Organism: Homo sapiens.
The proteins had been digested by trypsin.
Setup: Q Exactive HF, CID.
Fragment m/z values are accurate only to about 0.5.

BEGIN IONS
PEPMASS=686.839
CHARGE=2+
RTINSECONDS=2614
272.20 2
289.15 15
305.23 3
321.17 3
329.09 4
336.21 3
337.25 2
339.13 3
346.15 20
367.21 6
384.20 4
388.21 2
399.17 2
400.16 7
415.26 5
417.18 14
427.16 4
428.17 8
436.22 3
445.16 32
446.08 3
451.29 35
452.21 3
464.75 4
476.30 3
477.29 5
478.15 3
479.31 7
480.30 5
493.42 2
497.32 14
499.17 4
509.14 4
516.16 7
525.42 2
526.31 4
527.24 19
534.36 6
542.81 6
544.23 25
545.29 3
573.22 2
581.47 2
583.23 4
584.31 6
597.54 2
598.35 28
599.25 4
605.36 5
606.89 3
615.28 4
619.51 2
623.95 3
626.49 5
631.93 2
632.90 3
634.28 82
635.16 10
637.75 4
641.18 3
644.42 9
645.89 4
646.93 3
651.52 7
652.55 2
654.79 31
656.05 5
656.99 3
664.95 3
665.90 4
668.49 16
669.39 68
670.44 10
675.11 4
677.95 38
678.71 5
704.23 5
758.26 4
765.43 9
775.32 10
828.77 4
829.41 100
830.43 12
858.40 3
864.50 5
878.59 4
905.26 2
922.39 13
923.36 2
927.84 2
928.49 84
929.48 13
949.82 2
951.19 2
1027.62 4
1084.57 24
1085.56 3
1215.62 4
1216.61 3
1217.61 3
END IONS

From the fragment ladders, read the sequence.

Precursor: m/z 686.839; charge: 2+; neutral mass: 1371.663 Da.

y series read C-terminus first; origin at water plus a proton (19.018):
y1 451.29: +432.27 = K(+304.21)
y2 598.35: +147.06 = perhaps F, or M(+15.99)
y3 669.39: +71.04 = A
y4 829.41: +160.02 = C(+57.02)
y5 928.49: +99.08 = V
y6 1027.62: +99.13 = V
y7 1084.57: +56.95 = G
From the last y ion to the intact peptide (MH+): 288.10 = maybe C(+57.02) + Q; order not shown

Take a proton (1.007) as the start and read the b series from the N-terminus:
b2 289.15: +288.14 = maybe C(+57.02) + Q; order not shown
b3 346.15: +57.00 = G
b4 445.16: +99.01 = V
b5 544.23: +99.07 = V
b6 704.23: +160.00 = C(+57.02)
b7 775.32: +71.09 = A
b8 922.39: +147.07 = perhaps F, or M(+15.99)
The whole peptide (MH+ - H2O) lies 432.27 above the last b ion, matching K(+304.21)

Partial sequence: <288.14>GVVC[Carbamidomethyl]A<147.07>K[TMTpro].

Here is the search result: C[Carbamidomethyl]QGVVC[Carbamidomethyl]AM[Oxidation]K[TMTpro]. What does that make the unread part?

288.14 Da is C[Carbamidomethyl]Q, whose residues add up to 288.089.
147.07 Da is M[Oxidation], whose residues add up to 147.035.
Calculated mass 1371.663 Da; observed 1371.663 Da.

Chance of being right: 99%
Matched peaks: 451.29 is y1 | 598.35 is y2 | 669.39 is y3 | 829.41 is y4 | 928.49 is y5 | 1027.62 is y6 | 1084.57 is y7 | 289.15 is b2 | 346.15 is b3 | 445.16 is b4 | 544.23 is b5 | 704.23 is b6 | 775.32 is b7 | 922.39 is b8 | 329.09 is b3-NH3 | 427.16 is b4-H2O | 428.17 is b4-NH3 | 526.31 is b5-H2O | 527.24 is b5-NH3 | 758.26 is b7-NH3 | 417.18 is a4 | 677.95 is precursor-H2O++ | 446.08 is b4 M+1 | 452.21 is y1 M+1 | 545.29 is b5 M+1 | 599.25 is y2 M+1 | 670.44 is y3 M+1 | 830.43 is y4 M+1 | 923.36 is b8 M+1 | 929.48 is y5 M+1 | 1085.56 is y7 M+1